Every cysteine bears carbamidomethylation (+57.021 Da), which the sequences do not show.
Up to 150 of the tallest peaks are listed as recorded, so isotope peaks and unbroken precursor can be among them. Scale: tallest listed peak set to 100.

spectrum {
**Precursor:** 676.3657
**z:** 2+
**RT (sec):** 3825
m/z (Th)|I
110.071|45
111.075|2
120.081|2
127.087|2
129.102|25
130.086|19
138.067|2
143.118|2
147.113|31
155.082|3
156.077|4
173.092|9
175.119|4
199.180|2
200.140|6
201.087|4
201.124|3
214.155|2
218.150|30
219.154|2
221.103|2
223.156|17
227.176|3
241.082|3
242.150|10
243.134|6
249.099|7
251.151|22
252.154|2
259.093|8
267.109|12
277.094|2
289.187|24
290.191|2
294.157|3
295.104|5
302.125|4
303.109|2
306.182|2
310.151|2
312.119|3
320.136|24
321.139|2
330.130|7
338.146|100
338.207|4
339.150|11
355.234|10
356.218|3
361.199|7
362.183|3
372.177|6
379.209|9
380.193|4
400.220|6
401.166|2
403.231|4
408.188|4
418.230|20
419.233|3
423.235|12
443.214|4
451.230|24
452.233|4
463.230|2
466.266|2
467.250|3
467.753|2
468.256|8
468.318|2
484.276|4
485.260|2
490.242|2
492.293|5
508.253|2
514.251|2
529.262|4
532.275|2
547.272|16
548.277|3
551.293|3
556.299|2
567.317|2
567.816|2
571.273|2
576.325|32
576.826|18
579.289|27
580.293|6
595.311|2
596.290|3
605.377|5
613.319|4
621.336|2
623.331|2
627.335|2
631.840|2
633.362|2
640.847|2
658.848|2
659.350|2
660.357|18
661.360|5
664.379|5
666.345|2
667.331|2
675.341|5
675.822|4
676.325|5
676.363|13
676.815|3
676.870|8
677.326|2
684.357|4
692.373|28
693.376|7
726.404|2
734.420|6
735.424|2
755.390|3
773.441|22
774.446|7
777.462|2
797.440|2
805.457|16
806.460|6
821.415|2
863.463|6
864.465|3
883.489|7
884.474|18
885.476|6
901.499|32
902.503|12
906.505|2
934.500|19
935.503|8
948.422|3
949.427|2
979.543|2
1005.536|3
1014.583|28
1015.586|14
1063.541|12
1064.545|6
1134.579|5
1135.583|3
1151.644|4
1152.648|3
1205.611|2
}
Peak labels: 338.146: b3 | 110.071: imm H | 576.325: y10++ | 901.499: y8 | 147.113: y1 | 218.150: y2 | 1014.583: y9 | 692.373: b6 | 579.289: b5 | 129.102: y1-H2O | 320.136: b3-H2O | 289.187: y3 | 451.230: b4 | 773.441: y7 | 251.151: internal-HL | 418.230: y4 | 934.500: b8 | 130.086: y1-NH3 | 576.826: y10++ isotope | 884.474: y8-NH3 | 660.357: y6 | 223.156: internal-HL-CO | 547.272: y5 | 805.457: b7 | 1015.586: y9 isotope | 676.363: p++ | 902.503: y8 isotope | 1063.541: b9 | 267.109: internal-EH | 423.235: a4 | 339.150: b3 isotope | 242.150: internal-LQ | 355.234: internal-LQL | 173.092: a2 | 379.209: internal-HLQ | 676.870: p++ isotope | 259.093: internal-EE | 935.503: b8 isotope | 693.376: b6 isotope | 774.446: y7 isotope | 883.489: y8-H2O | 249.099: internal-EH-H2O | 330.130: internal-EEA | 200.140: y2-H2O | 885.476: y8-NH3 isotope | 1064.545: b9 isotope | 372.177: internal-LEE | 580.293: b5 isotope | 400.220: y4-H2O | 243.134: internal-LE | 806.460: b7 isotope | 1134.579: b10 | 492.293: internal-HLQL | 661.360: y6 isotope | 664.379: a6 | 1151.644: y10 | 443.214: internal-LEEA | 484.276: internal-QLLE | 529.262: y5-H2O | 201.087: b2 | 338.207: internal-LLE-H2O | 380.193: internal-EHL | 403.231: b7++ | 452.233: b4 isotope | 1135.583: b10 isotope | 312.119: internal-EEA-H2O | 548.277: y5 isotope | 551.293: a5 | 419.233: y4 isotope | 1152.648: y10 isotope | 241.082: internal-EE-H2O | 227.176: internal-LL | 356.218: internal-LLE | 201.124: y2-NH3 | 362.183: internal-EHL-H2O | 485.260: internal-LLEE | 777.462: a7 | 111.075: imm H isotope | 906.505: a8 | 401.166: internal-EEAA | 321.139: b3-H2O isotope | 532.275: b9++ | 310.151: a3 | 252.154: internal-HL isotope | 640.847: y11++ | 214.155: internal-LQ-CO | 290.191: y3 isotope | 1205.611: b11 | 199.180: internal-LL-CO | 567.816: y10-NH3++ | 508.253: internal-EHLQ | 567.317: y10-H2O++ | 219.154: y2 isotope | 631.840: y11-H2O++ | 468.318: internal-LQLL
Interpretation: AEHLQLLEEAAK (99%)
Mods: none
Mass error: +1.9 ppm
Share of listed intensity explained: 86%
Bond coverage: 11 of 11
Protein: DNA replication licensing factor MCM5 (MCM5, P33992)
Position in protein: 93-104
Species: Homo sapiens
Order not fixed by the main ion series: none

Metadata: The biological source of the sample is Homo sapiens. The sample: clinical group: histologically normal; time: fetal; material: placenta; extract: basic reversed-phase peptide fractionation; method: basic reversed-phase fractionation, LTQ Orbitrap Elite; fraction: 15. The experiment used HCD for fragmentation.